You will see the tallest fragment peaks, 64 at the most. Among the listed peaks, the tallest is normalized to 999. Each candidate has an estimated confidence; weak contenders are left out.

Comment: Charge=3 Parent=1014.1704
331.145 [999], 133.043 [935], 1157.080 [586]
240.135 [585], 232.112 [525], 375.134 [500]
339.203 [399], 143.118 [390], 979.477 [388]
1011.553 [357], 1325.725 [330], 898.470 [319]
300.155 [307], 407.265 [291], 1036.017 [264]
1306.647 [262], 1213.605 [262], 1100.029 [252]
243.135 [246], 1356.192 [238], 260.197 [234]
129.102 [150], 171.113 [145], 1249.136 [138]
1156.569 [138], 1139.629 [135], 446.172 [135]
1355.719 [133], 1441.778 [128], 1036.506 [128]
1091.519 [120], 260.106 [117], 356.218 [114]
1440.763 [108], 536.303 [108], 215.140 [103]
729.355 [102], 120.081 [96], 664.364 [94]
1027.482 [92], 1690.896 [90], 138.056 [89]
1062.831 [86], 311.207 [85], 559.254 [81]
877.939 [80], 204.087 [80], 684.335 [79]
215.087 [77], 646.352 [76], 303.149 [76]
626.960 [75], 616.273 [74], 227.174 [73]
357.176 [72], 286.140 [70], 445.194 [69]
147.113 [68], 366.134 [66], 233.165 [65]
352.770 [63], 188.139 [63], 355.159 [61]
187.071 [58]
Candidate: GLC[Carbamidomethyl]VDALIELSDENADWKLSFQEFLK - 99%
PTMs: carbamidomethylation on C3
Elemental formula: C137H210N32O44S
Error: -0.2 ppm
Matched intensity: 55%
Organism: Homo sapiens
Order taken from the database: G1-L2, V4-A6, E9-D12, E13-A15, S20-F21
Assigned peaks: y1+ at 147.11, y2+ at 260.20, y3+ at 407.27, y4+ at 536.30, y5+ at 664.36, y7+ at 898.47, y8+ at 1011.55, y9+ at 1139.63, y10+ at 1325.73, y11+ at 1440.76, y14++ at 877.94, y18++ at 1100.03, y19++ at 1156.57, b2+ at 171.11, b3+ at 331.15, b6+ at 616.27, b7+ at 729.36, y1-H2O+ at 129.10, y5-H2O+ at 646.35, y18-NH3++ at 1091.52, a2+ at 143.12, a3+ at 303.15, internal-VDA at 286.14, internal-DAL at 300.16, internal-LIE at 356.22, internal-C[Carbamidomethyl]VD at 375.13, internal-ELSD at 445.19, internal-C[Carbamidomethyl]VDA at 446.17, immonium F at 120.08, immonium C(cam) at 133.04, y11+ iso1 at 1441.78

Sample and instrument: The sample under study is from Homo sapiens. Sample details: method: LC-MS/MS Q Exactive. Digestion enzyme: trypsin. Precursor fragmentation: HCD.